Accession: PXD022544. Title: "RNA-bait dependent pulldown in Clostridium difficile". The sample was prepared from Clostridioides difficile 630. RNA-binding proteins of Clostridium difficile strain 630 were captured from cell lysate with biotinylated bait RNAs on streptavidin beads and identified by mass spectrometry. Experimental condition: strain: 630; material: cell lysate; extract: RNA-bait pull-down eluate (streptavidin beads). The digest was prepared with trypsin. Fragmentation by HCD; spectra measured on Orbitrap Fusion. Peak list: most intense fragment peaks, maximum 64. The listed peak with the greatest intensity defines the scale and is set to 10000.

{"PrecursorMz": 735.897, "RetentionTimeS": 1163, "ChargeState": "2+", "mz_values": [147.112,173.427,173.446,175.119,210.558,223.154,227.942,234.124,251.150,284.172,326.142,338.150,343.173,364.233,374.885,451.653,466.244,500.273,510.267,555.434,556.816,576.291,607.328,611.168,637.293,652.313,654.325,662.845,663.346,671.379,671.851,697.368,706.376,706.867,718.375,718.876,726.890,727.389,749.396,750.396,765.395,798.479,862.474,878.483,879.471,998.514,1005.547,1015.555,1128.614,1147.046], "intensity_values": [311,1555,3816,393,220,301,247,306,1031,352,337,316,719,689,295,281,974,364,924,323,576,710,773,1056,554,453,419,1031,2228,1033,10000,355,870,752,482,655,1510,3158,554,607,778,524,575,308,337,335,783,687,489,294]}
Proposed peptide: EGRIHILGEM[+31.9898]RK [fairly confident, 90%]
PTMs: dioxidation on M10; Calculated mass: 1469.7773 Da; Share of listed intensity explained: 32%; Cleavages seen: 8 of 11; Organism: Clostridioides difficile; Residues whose order the peaks leave open: G2-R3, G8-E9, M10-R11
Matched peaks: 147.112 [y1] | 326.142 [b3-NH3] | 343.173 [b3] | 364.233 [internal IHI] | 466.244 [y3] | 576.291 [b5-NH3] | 652.313 [y5] | 654.325 [b11-NH3++] | 662.845 [b11++] | 671.379 [y11++] | 726.890 [p-H2O++] | 727.389 [p-NH3++] | 765.395 [y6] | 878.483 [y7] | 998.514 [y8-NH3] | 1005.547 [b9] | 1015.555 [y8] | 1128.614 [y9]